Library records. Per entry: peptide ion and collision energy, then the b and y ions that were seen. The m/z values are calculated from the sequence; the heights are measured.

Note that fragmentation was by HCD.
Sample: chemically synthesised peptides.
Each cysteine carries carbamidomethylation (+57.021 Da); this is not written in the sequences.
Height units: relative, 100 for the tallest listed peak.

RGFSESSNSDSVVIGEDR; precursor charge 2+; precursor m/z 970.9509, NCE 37
175.119 (100) [y1]; 874.463 (87) [y8]
1067.439 (76) [b10]; 290.146 (47) [y2]
577.273 (25) [b5]; 1154.471 (23) [b11]
1352.608 (18) [b13]; 1766.783 (18) [b17]
476.210 (17) [y4]; 1253.539 (10) [b12]
1364.629 (10) [y13]; 589.294 (9) [y5]
577.739 (8) [b11(2+)]; 688.362 (8) [y6]
1076.522 (8) [y10]; 865.380 (6) [b8]

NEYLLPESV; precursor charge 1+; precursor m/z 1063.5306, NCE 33
407.156 (100) [b3]; 244.093 (42) [b2]
431.214 (37) [y4]; 520.240 (19) [b4]
544.298 (6) [y5]; 205.118 (4) [y2]
118.086 (2) [y1]; 334.161 (2) [y3]
633.324 (1) [b5]

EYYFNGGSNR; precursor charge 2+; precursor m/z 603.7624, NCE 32
604.280 (100) [y6]; 751.348 (80) [y7]
490.237 (63) [y5]; 914.411 (51) [y8]
293.113 (43) [b2]; 433.215 (12) [y4]
456.177 (8) [b3]; 175.119 (6) [y1]
376.194 (5) [y3]; 289.162 (3) [y2]
457.709 (2) [y8(2+)]; 717.288 (1) [b5]
1077.475 (1) [y9]

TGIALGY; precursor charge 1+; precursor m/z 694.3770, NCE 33
343.198 (100) [b4]; 182.081 (30) [y1]
352.187 (30) [y3]; 272.160 (27) [b3]
239.103 (19) [y2]; 456.282 (17) [b5]
513.303 (7) [b6]

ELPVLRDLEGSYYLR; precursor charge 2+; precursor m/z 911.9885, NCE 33
847.467 (100) [y14(2+)]; 175.119 (47) [y1]
758.383 (45) [y6]; 1000.510 (32) [y8]
790.925 (28) [y13(2+)]; 823.467 (25) [b7]
1115.537 (25) [y9]; 1065.594 (22) [b9]
887.426 (10) [y7]; 708.440 (9) [b6]
243.134 (8) [b2]; 1209.647 (8) [b11]
1372.711 (8) [b12]; 1648.858 (8) [b14]
1535.774 (6) [b13]; 288.203 (5) [y2]
340.187 (5) [b3]; 439.255 (5) [b4]
451.266 (5) [y3]; 614.330 (5) [y4]
692.865 (4) [y11(2+)]; 936.551 (4) [b8]
701.362 (3) [y5]; 1122.615 (3) [b10]
636.323 (2) [y10(2+)]; 605.327 (1) [b11(2+)]

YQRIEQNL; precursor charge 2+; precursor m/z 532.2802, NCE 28
818.416 (100) [b6]; 690.357 (61) [b5]
932.458 (51) [b7]; 132.102 (30) [y1]
246.145 (25) [y2]; 772.431 (24) [y6]
409.711 (23) [b6(2+)]; 292.129 (20) [b2]
448.230 (19) [b3]; 561.314 (19) [b4]
900.490 (10) [y7]; 374.203 (6) [y3]

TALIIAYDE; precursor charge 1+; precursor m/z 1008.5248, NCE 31
286.176 (100) [b3]; 399.260 (62) [b4]
173.092 (21) [b2]; 512.344 (12) [b5]
426.151 (10) [y3]; 263.087 (7) [y2]
583.381 (5) [b6]; 610.272 (3) [y5]
148.060 (2) [y1]

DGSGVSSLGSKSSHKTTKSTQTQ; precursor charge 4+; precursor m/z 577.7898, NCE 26
631.661 (100) [y18(3+)]; 683.691 (84) [y20(3+)]
712.701 (72) [y21(3+)]; 147.076 (38) [y1]
664.683 (34) [y19(3+)]; 173.056 (28) [b2]
731.708 (22) [y22(3+)]; 260.088 (11) [b3]
248.124 (10) [y2]; 602.650 (9) [y17(3+)]
803.413 (9) [y15(2+)]; 793.405 (8) [y7]
416.178 (7) [b5]; 894.453 (7) [y8]
946.987 (7) [y18(2+)]; 511.777 (5) [y9(2+)]
721.361 (5) [b22(3+)]; 317.109 (4) [b4]
667.339 (4) [y12(2+)]; 535.945 (3) [y15(3+)]
859.955 (3) [y16(2+)]; 903.471 (3) [y17(2+)]
472.236 (2) [b15(3+)]; 692.357 (2) [y6]
760.347 (2) [b9]

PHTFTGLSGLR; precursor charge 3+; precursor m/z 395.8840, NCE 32
432.257 (100) [y4]; 235.119 (36) [b2]
345.224 (34) [y3]; 175.119 (23) [y1]
641.304 (15) [b6]; 602.362 (14) [y6]
545.341 (10) [y5]; 288.203 (8) [y2]
336.167 (5) [b3]; 216.632 (4) [y4(2+)]
321.156 (2) [b6(2+)]; 483.235 (1) [b4]

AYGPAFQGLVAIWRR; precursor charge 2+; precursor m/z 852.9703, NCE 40
175.119 (100) [y1]; 735.920 (40) [y13(2+)]
707.409 (22) [y12(2+)]; 235.108 (17) [b2]
292.129 (15) [b3]; 817.452 (11) [y14(2+)]
970.594 (11) [y8]; 1098.653 (10) [y9]
517.299 (8) [y3]; 701.421 (7) [y5]
1245.721 (7) [y10]; 389.182 (6) [b4]
460.219 (6) [b5]; 623.364 (6) [y10(2+)]
331.220 (5) [y2]; 549.830 (5) [y9(2+)]
607.287 (5) [b6]; 1004.520 (5) [b10]
630.383 (4) [y4]; 658.883 (4) [y11(2+)]
1530.822 (3) [b14]

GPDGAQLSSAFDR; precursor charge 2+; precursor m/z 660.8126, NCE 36
682.315 (100) [y6]; 795.400 (85) [y7]
923.458 (68) [y8]; 270.108 (62) [b3]
175.119 (56) [y1]; 1051.517 (47) [y10]
1166.544 (37) [y11]; 994.495 (29) [y9]
155.081 (26) [b2]; 595.283 (25) [y5]
327.130 (17) [b4]; 398.167 (13) [b5]
437.214 (8) [y3]; 508.251 (8) [y4]
290.146 (6) [y2]; 526.226 (2) [b6]